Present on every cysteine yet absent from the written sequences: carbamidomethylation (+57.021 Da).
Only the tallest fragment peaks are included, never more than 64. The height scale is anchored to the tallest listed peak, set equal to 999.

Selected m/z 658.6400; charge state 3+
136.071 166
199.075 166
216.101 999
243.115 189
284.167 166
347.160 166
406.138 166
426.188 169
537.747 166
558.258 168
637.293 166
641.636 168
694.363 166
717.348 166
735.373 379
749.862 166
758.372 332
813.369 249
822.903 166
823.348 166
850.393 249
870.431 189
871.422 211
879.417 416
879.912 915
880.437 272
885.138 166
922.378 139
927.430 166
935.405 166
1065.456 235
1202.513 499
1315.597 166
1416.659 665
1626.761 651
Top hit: SQN[+0.9840]QVTIHSQDQEHGHK
Certainty: fair, 70%
Other possibilities: SQNQ[+0.9840]VTIHSQDQEHGHK, speculative, 25%
The peaks do not settle the modification site.
Fragment annotation for the leading candidate:
136.071 166 unknown
199.075 166 b2-NH3
216.101 999 b2
243.115 189 unknown
284.167 166 y2
347.160 166 unknown
406.138 166 unknown
426.188 169 unknown
537.747 166 unknown
558.258 168 b5
637.293 166 unknown
641.636 168 unknown
694.363 166 unknown
717.348 166 y6-H2O
735.373 379 unknown
749.862 166 y13-NH3²⁺
758.372 332 y13²⁺
813.369 249 unknown
822.903 166 unknown
823.348 166 unknown
850.393 249 y7
870.431 189 unknown
871.422 211 unknown
879.417 416 unknown
879.912 915 y15²⁺
880.437 272 unknown
885.138 166 unknown
922.378 139 unknown
927.430 166 unknown
935.405 166 unknown
1065.456 235 y9
1202.513 499 y10
1315.597 166 y11
1416.659 665 y12
1626.761 651 y14-NH3

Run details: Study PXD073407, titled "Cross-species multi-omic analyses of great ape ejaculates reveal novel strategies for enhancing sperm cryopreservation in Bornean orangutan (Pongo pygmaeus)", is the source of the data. The study's record names Pan troglodytes and Pongo pygmaeus. Sample conditions: material: seminal plasma. For digestion, trypsin was used. Tandem mass spectra were obtained on Orbitrap Fusion.